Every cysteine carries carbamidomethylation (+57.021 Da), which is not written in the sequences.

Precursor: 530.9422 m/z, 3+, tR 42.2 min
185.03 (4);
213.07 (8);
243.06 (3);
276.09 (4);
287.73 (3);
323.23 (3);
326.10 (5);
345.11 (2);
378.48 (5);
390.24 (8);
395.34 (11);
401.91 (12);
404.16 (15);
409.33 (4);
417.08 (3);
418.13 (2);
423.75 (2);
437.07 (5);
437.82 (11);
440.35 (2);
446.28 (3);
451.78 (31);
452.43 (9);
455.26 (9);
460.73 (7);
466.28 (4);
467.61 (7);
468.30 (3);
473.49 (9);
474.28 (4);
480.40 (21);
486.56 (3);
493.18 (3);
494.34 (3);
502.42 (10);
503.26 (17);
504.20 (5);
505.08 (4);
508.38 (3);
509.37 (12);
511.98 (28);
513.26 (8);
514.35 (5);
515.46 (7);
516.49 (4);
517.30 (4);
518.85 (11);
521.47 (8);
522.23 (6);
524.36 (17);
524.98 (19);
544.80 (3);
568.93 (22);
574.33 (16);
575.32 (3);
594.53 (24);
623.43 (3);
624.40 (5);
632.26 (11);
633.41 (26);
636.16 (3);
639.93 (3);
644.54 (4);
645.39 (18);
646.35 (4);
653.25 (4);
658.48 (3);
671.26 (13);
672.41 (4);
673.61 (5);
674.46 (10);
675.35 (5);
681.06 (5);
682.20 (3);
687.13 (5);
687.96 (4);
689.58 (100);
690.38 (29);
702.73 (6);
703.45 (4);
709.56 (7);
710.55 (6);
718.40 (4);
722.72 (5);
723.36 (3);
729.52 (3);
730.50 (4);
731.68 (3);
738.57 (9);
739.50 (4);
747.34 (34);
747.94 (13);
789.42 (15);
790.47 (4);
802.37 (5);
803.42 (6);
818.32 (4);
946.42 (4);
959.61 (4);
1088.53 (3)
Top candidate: PDLESEFQAAISRK
Conf.: uncertain, 50%
Other possibilities: PDLESEFQAALSRK (uncertain, 50%)
Precursor neutral mass: 1589.805 Da
Identified fragments, assuming the first: 185.03 a2; 213.07 b2; 326.10 b3; 390.24 y3; 451.78 y8-18(2+); 455.26 b4; 473.49 b8(2+); 503.26 y4; 504.20 y4 13C; 509.37 b9(2+); 524.36 b5-18; 568.93 y10(2+); 574.33 y5; 575.32 y5 13C; 633.41 y11(2+); 645.39 y6; 646.35 y6 13C; 671.26 b6; 672.41 b6 13C; 689.58 y12(2+); 738.57 y13-18(2+); 747.34 y13(2+); 818.32 b7; 946.42 b8; 1088.53 b10

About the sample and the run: How were the spectra acquired? On Orbitrap Fusion ETD, using CID. MS2 resolution: low (0.5 m/z tolerance). The peptides are synthetic standards.